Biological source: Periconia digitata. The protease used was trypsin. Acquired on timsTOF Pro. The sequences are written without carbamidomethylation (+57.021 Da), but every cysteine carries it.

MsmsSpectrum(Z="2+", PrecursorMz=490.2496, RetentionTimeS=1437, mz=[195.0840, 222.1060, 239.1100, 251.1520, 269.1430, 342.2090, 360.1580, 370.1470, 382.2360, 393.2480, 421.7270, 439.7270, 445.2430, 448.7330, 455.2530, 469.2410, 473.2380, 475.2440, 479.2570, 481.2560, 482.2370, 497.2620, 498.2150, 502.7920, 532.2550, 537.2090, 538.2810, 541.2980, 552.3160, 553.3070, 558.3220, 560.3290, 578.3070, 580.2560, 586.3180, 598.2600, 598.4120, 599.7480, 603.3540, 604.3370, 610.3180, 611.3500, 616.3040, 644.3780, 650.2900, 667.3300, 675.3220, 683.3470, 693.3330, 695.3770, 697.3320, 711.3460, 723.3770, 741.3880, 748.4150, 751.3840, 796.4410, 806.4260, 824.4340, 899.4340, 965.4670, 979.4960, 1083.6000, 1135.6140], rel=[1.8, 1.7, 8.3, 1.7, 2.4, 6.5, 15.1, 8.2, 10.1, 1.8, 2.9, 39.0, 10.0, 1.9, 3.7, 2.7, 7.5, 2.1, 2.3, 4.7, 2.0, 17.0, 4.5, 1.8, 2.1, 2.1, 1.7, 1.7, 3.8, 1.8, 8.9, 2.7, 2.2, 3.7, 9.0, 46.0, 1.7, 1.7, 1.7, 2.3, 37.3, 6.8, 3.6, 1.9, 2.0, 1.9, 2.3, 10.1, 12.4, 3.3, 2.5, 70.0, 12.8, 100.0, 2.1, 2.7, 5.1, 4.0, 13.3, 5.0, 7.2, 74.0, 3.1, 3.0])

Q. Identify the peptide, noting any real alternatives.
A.
#1 THMLDLIH | 99%

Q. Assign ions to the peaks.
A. 239.1100 (b2) | 360.1580 (int. MLD) | 370.1470 (b3) | 382.2360 (y3) | 439.7270 (y7^2) | 473.2380 (int. MLDL) | 479.2570 (y4-H2O) | 481.2560 (precursor-H2O^2) | 497.2620 (y4) | 580.2560 (b5-H2O) | 598.2600 (b5) | 683.3470 (a6) | 693.3330 (b6-H2O) | 711.3460 (b6) | 723.3770 (y6-H2O) | 741.3880 (y6) | 806.4260 (b7-H2O) | 824.4340 (b7) | 979.4960 (precursor)

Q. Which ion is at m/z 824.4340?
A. The ion b7 accounts for m/z 824.4340: the first 7 residues (THMLDLI), charge 1+.

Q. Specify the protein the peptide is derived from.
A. Septin-type G domain-containing protein (PDIGIT_LOCUS3028, A0A9W4U7V6), residues 273 to 280.